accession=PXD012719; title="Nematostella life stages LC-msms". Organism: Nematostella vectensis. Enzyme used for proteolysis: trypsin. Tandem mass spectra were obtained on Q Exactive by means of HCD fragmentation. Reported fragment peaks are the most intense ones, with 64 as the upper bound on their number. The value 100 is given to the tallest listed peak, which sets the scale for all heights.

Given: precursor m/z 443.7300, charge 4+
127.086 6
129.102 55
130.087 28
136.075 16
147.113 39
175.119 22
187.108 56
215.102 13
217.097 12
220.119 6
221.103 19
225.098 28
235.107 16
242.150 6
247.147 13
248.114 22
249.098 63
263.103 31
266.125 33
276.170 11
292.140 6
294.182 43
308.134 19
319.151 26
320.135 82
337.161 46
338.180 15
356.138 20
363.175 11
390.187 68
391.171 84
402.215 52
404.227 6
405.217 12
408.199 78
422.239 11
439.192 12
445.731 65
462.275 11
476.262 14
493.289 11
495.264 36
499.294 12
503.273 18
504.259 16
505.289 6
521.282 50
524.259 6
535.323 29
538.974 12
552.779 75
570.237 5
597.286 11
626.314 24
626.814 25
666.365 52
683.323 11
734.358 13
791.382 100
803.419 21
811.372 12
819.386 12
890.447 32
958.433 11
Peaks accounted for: 147.113 is y1 +K, 294.182 is y2 +F, 422.239 is y3 +Q, 535.323 is y4 +L, 666.365 is y5 +M, 803.419 is y6 +H, 402.215 is y6++, 890.447 is y7 +S, 445.731 is y7++, 495.264 is y8++ +V, 552.779 is y9++ +D, 626.314 is y10++ +F, 266.125 is b2 +QH, 337.161 is b3 +A, 408.199 is b4 +A, 521.282 is b5 +I, 129.102 is y1-H2O, 130.087 is y1-NH3, 276.170 is y2-H2O, 404.227 is y3-H2O, 405.217 is y3-NH3, 248.114 is b2-H2O, 249.098 is b2-NH3, 319.151 is b3-H2O, 320.135 is b3-NH3, 390.187 is b4-H2O, 391.171 is b4-NH3, 503.273 is b5-H2O, 504.259 is b5-NH3, 493.289 is a5, 187.108 is int VS, 215.102 is int DV, 225.098 is int SH, 235.107 is int FD-CO, 242.150 is int LQ, 263.103 is int FD, 356.138 is int SHM, 439.192 is int DVSH, 626.814 is y10++ isotope
Proposed peptides: {"QHAAIFDVSHMLQFK": "confident, 99%"}
Formula: C81H122N22O21S
Monoisotopic mass: 1770.8876 Da
Share of listed intensity explained: 79%
Protein's organism: Nematostella vectensis
Neutral mass: 1770.891 Da